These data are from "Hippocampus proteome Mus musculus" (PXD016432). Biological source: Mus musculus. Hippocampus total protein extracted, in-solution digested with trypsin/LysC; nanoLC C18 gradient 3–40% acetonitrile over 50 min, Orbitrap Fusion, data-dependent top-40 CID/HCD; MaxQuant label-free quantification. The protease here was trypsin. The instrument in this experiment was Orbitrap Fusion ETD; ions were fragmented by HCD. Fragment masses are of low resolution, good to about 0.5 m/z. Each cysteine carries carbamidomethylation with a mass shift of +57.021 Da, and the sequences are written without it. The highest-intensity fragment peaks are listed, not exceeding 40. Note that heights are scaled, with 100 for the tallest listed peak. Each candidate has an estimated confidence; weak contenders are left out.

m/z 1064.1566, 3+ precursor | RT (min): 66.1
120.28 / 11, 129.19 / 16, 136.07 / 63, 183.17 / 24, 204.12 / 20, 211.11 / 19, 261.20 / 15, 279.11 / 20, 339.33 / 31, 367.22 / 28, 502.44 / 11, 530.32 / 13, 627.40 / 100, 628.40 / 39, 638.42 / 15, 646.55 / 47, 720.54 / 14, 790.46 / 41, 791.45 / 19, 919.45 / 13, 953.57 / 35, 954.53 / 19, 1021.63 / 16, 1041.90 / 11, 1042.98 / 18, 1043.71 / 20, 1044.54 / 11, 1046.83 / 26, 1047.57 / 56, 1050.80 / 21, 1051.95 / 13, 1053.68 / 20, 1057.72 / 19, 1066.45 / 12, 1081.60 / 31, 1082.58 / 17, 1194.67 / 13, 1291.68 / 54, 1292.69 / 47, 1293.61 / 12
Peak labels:
627.40	y5 or b6
136.07	imm(Y)
1292.69	y10
790.46	y6
953.57	y7
367.22	y3
204.12	y2
954.53	y7 isotope
791.45	y6 isotope
1082.58	y8
129.19	y1-H2O
720.54	y11(2+)
530.32	y4
919.45	b8
1293.61	y10 isotope
1066.45	b9
120.28	imm(F)
Suggested sequence: DKVGNIEYFGMGGYYGFPLQ(deam)YYPYYGK (30%) / DKVGN(deam)IEYFGMGGYYGFPLQYYPYYGK (20%) / DKVGNIEYFGMGGYYGFPLQYYPYYGK via the M+1 peak (10%)
Observed mass: 3189.448 Da